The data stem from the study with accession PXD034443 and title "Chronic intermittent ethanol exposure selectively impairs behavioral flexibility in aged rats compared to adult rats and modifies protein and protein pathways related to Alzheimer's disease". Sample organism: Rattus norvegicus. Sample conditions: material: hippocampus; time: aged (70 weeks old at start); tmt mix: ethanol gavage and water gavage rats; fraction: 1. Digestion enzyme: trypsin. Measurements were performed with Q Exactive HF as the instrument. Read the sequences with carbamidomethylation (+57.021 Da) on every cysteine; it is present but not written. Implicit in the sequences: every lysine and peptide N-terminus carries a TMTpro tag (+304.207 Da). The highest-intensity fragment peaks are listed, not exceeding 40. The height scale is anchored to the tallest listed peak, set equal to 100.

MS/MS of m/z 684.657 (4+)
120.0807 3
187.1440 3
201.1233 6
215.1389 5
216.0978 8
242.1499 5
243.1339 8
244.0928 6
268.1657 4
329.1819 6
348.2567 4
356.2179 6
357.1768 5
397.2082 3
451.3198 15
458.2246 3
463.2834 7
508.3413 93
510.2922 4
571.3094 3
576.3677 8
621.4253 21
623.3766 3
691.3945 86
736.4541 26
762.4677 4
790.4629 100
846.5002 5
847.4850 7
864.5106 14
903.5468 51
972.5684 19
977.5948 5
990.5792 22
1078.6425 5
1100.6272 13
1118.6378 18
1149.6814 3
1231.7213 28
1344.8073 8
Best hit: SALDVLSQILELATLQDIGK (prob. 0.99)
PTMs: only the fixed ones
Chemical formula: C110[13C]14H213N25[15N]4O38
Theoretical neutral mass: 2734.5977 Da
Explained intensity: 97%
Bond coverage: 17 of 19
Protein: Huntingtin (Htt, P51111)
Neutral mass: 2734.599 Da
Residues whose order the peaks leave open: S1-A2, E11-L12
Marked peaks: 187.1440 (internal TL-CO) | 201.1233 (internal LS) | 215.1389 (internal TL) | 216.0978 (internal SQ) | 242.1499 (internal QI) | 243.1339 (internal LE) | 244.0928 (internal QD) | 329.1819 (internal LSQ) | 356.2179 (internal ILE) | 357.1768 (internal LQD) | 451.3198 (y(1)) | 458.2246 (internal TLQD) | 463.2834 (b(2)) | 508.3413 (y(2)) | 576.3677 (b(3)) | 621.4253 (y(3)) | 623.3766 (y(9)-NH3++) | 691.3945 (b(4)) | 736.4541 (y(4)) | 762.4677 (a(5)) | 790.4629 (b(5)) | 846.5002 (y(5)-H2O) | 847.4850 (y(5)-NH3) | 864.5106 (y(5)) | 903.5468 (b(6)) | 972.5684 (b(7)-H2O) | 977.5948 (y(6)) | 990.5792 (b(7)) | 1078.6425 (y(7)) | 1100.6272 (b(8)-H2O) | 1118.6378 (b(8)) | 1149.6814 (y(8)) | 1231.7213 (b(9)) | 1344.8073 (b(10))